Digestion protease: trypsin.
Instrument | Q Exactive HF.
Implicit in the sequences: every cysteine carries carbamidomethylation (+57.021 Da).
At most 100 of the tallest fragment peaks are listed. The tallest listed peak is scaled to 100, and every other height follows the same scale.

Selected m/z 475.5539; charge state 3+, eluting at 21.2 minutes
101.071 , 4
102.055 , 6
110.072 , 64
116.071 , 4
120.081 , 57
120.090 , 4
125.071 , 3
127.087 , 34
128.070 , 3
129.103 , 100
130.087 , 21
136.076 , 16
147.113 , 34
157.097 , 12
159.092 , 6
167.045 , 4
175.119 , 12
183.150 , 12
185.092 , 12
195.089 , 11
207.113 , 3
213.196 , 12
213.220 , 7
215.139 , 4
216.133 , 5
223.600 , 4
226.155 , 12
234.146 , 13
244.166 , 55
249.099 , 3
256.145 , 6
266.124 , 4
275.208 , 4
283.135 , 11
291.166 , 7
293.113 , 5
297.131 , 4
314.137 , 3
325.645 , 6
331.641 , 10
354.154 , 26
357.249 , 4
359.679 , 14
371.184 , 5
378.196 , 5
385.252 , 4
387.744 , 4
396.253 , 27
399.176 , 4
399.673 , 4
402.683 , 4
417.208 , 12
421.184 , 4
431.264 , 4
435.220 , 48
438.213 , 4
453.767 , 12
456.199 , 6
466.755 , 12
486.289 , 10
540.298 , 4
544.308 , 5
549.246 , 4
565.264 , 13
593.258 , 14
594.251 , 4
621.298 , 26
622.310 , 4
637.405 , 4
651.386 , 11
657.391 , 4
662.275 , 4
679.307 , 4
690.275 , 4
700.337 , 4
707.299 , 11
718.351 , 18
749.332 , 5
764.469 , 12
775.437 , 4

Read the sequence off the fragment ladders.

Precursor at m/z 475.5539 and 3+, hence neutral mass 1423.640 Da.

y ions read from the C-terminal end; the starting point is water plus a proton (19.018):
y1 147.113: +128.095 = K
y2 234.146: +87.033 = S
y3 291.166: +57.020 = G
y4 378.196: +87.030 = S
y5 435.220: +57.024 = G
y6 621.298: +186.078 = W
y7 718.351: +97.053 = P
Taking the last y ion from MH+ leaves 706.30 = an unassigned stretch

In the b series, reading runs from the N-terminus and begins at a proton (1.007):
b? 399.176: +398.169 = an unassigned stretch
b? 456.199: +57.023 = G
b? 593.258: +137.059 = H
b? 707.299: +114.041 = N

Partial sequence: <gap 398.169>GHNPWGSGSK.

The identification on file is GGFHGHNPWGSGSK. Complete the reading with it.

Gap 398.169 -> GGFH (398.170)
The whole peptide comes to 1423.638 Da, against 1423.640 measured.

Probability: 99%
Ion assignments:
110.072	immonium H
120.081	immonium F
129.103	y1-18
130.087	y1-17
147.113	y1
159.092	immonium W
195.089	internal HG
216.133	y2-18
234.146	y2
291.166	y3
297.131	b6^2
354.154	b7^2
359.679	y7^2
371.184	a4
378.196	y4
399.176	b4
402.683	b8^2
417.208	y5-18
435.220	y5
456.199	b5
565.264	a6
593.258	b6
621.298	y6
679.307	a7
690.275	b7-17
700.337	y7-18
707.299	b7
718.351	y7